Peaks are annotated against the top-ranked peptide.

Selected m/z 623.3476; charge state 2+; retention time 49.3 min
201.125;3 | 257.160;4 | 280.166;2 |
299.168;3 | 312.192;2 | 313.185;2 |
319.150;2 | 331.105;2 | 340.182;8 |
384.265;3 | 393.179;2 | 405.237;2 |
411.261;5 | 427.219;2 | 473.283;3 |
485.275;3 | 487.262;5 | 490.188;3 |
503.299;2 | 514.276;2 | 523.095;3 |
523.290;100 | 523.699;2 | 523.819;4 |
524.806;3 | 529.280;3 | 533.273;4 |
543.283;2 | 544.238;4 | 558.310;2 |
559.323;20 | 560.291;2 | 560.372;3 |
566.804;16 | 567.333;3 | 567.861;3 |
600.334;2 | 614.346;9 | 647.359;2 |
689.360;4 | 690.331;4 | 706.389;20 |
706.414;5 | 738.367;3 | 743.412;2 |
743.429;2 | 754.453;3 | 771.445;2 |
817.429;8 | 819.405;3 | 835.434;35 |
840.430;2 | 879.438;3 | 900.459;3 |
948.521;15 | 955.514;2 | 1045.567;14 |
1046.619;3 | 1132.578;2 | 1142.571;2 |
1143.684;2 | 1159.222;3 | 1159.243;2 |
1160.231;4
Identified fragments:
559.32	y5
280.17	y5++
706.39	y6
835.43	y7
948.52	y8
1045.57	y9
523.29	y9++
566.80	y10++
201.13	b2
411.26	b4
257.16	y2-H2O
485.28	y4-NH3
689.36	y6-NH3
817.43	y7-H2O
514.28	y9-H2O++
840.43	b8-H2O
614.35	precursor-H2O++
427.22	int SPIE
Peptide call: LSPIEFGNLQK (confident)
Molecular formula: C57H92N14O17
Calculated mass: 1244.6765 Da
Explained intensity: 66%
Observed mass: 1244.681 Da
Order taken from the database: G7-K11

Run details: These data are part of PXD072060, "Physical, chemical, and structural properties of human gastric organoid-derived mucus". The study's record names Homo sapiens and Sus scrofa domesticus. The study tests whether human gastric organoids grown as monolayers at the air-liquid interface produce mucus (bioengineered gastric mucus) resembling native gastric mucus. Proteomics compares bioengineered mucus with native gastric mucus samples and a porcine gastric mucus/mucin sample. Proteolysis was carried out with trypsin. The instrument was Bruker Daltonics timsTOF series.